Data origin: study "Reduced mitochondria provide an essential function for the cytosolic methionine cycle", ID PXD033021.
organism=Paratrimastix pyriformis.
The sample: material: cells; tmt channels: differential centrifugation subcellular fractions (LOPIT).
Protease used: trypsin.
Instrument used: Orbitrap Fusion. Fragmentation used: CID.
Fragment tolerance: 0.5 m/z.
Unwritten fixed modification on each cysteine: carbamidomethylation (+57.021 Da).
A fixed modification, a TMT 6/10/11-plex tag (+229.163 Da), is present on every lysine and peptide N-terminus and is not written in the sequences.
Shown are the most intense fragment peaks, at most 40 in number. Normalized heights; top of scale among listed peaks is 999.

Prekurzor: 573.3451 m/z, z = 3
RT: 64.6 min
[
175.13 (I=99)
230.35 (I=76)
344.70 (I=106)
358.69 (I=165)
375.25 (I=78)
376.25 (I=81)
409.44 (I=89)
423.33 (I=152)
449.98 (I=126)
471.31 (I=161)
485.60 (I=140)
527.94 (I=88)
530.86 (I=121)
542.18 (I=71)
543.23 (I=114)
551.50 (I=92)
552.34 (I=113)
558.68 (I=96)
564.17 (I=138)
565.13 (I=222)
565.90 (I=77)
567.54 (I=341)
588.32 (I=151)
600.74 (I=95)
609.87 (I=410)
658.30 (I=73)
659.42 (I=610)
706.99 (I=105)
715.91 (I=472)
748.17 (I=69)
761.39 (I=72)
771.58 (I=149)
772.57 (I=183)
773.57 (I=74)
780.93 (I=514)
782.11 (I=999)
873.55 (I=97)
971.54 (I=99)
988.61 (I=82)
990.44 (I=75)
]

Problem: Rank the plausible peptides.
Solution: KEETNSAVLLR (confidence 0.99)

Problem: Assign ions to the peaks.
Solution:
| m/z | ion |
|---|---|
| 175.13 | y1 |
| 358.69 | b2^2 |
| 423.33 | b3^2 |
| 530.86 | b5^2 |
| 567.54 | parent-H2O^3 |
| 609.87 | b7^2 |
| 658.30 | y6 |
| 659.42 | b8^2 |
| 706.99 | b9-H2O^2 |
| 715.91 | b9^2 |
| 772.57 | y7 or b10^2 |
| 873.55 | y8 |

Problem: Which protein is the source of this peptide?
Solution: A-factor-processing enzyme (PAPYR_3799, A0ABQ8ULK8), residues 1114 to 1124.

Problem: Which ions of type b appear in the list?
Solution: b2, b3, b5, b7, b8 and b9.

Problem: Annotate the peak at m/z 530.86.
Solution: The signal at m/z 530.86 corresponds to b5^2, namely the first 5 residues (KEETN), charge 2+.

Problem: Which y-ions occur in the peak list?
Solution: y1, y6 and y8.